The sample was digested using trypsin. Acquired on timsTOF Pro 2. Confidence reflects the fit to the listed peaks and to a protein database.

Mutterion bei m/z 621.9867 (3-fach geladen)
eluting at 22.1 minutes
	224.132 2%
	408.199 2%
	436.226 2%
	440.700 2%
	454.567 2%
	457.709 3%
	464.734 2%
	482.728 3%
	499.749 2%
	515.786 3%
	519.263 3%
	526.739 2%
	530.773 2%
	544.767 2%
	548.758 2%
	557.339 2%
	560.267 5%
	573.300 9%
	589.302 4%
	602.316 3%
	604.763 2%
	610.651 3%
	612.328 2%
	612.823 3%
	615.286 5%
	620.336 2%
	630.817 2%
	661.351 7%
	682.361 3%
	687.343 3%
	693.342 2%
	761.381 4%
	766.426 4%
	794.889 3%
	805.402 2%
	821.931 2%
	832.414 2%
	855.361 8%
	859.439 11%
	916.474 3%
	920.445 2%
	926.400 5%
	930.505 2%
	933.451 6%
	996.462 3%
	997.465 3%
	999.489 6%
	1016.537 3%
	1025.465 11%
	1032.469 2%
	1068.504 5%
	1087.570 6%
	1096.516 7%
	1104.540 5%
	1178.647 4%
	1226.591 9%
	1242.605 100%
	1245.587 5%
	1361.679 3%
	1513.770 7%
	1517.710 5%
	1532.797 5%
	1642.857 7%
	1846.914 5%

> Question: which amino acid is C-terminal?
Lysine, i.e. K.

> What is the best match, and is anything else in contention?
  FGQGIHHAAGQVGKEAEK - 99%

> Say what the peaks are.
661.351 y6, 1016.537 y10, 1087.570 y11 +A, 612.823 y12²⁺ +H, 1361.679 y13 +H, 1104.540 b11, 602.316 b12²⁺ +V, 630.817 b13²⁺ +G, 794.889 b16²⁺ +KEA, 859.439 b17²⁺ +E, 436.226 y8-NH3²⁺, 464.734 y9-NH3²⁺, 1513.770 y15-H2O, 1642.857 y16-NH3, 821.931 y16-NH3²⁺, 1242.605 b13-H2O

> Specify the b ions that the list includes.
b11, b12, b13, b16 and b17.

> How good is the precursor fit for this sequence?
m/z (calc) = 621.9869; error = -0.3 ppm.

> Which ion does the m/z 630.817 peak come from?
The signal at m/z 630.817 corresponds to b13²⁺, namely the first 13 residues (FGQGIHHAAGQVG), charge 2+.